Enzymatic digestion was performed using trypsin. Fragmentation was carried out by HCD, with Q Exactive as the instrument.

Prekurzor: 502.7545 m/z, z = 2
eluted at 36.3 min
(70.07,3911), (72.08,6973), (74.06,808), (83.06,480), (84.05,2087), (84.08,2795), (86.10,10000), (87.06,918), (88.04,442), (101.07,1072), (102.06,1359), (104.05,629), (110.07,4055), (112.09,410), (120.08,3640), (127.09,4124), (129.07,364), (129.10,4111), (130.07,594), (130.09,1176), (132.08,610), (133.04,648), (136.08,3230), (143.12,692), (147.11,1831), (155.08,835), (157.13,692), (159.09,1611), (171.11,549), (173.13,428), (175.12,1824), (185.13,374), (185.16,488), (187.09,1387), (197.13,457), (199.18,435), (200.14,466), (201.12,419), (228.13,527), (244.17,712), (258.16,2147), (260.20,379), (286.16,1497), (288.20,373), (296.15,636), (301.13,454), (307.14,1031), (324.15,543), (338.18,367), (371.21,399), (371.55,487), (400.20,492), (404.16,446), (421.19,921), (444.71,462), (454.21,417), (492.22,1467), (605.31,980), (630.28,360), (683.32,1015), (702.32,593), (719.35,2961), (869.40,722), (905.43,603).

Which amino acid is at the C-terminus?
It is lysine (K).

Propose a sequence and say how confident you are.
VWNLANC(cam)K
How sure: 99%

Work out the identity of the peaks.
* 72.08 = imm V
* 84.08 = imm K-NH3
* 86.10 = imm L/I
* 87.06 = imm N
* 129.10 = y1-H2O
* 130.09 = y1-NH3
* 133.04 = imm C(cam)
* 147.11 = y1
* 157.13 = internal LA-CO
* 159.09 = imm W
* 185.13 = internal LA
* 200.14 = internal NL-CO
* 228.13 = internal NL
* 258.16 = a2
* 286.16 = b2
* 301.13 = internal WN
* 307.14 = y2
* 400.20 = b3
* 404.16 = y3-NH3
* 421.19 = y3
* 444.71 = y7-NH3 2+
* 492.22 = y4
* 605.31 = y5
* 702.32 = y6-NH3
* 719.35 = y6
* 905.43 = y7

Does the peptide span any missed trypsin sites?
None were missed.

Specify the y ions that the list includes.
y1, y2, y3, y4, y5, y6 and y7.

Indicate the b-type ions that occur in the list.
b2 and b3.

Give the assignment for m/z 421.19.
It is y3 at m/z 421.19: the last 3 residues (NCK), charge 1+.